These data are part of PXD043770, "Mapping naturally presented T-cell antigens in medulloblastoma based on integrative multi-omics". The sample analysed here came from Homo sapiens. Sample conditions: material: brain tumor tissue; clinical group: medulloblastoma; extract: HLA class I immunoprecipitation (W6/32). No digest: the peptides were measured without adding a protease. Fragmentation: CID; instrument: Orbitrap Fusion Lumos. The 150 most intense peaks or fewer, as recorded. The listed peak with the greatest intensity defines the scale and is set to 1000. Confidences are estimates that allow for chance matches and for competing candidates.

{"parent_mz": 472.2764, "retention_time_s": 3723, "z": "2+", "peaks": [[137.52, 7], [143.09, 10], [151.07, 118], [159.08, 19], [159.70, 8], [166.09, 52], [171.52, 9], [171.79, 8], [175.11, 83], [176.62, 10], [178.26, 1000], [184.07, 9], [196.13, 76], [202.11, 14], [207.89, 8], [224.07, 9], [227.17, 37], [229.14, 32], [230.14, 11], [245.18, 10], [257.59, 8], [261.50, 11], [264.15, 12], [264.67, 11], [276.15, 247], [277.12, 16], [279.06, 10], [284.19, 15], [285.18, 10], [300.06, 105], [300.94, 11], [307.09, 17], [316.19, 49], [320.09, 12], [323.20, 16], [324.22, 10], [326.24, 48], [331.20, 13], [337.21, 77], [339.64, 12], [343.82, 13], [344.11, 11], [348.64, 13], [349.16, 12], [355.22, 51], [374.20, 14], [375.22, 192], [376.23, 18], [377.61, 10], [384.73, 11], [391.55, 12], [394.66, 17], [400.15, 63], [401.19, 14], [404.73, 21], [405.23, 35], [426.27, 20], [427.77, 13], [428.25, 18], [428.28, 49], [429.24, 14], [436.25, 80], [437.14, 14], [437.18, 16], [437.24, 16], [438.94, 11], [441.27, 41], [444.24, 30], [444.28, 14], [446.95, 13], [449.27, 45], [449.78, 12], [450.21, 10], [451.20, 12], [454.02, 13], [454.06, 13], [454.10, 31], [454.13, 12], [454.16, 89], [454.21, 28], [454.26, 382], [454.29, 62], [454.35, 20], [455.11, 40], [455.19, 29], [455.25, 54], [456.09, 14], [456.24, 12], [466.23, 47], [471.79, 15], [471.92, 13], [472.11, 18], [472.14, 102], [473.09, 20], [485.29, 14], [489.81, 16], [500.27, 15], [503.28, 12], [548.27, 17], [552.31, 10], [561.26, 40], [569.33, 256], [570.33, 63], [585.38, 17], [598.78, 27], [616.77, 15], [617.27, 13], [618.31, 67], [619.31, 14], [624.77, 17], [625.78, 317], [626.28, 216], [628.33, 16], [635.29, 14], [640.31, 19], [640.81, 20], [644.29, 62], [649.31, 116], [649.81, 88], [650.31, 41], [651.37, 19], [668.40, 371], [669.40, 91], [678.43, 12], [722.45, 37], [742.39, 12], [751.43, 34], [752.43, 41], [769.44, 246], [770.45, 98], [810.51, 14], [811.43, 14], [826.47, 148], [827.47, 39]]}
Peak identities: y2 (175.11), b2 (227.17), y3 (276.15), b3 (326.24), y4 (375.22), y4 iso1 (376.23), b4 (441.27), int LVDQ (456.24), y5 (503.28), b5 (569.33), b5 iso1 (570.33), y6 (618.31), y6 iso1 (619.31), b6-NH3 (651.37), b6 (668.40), b6 iso1 (669.40), b7-H2O (751.43), b7 (769.44), b7 iso1 (770.45), b8 (826.47), b8 iso1 (827.47)
Best match: ILVDQVTGV - 99%
Formula: C42H74N10O14 | Mass error: -0.4 ppm | Explained intensity: 31% | Cleavages seen: 7 of 8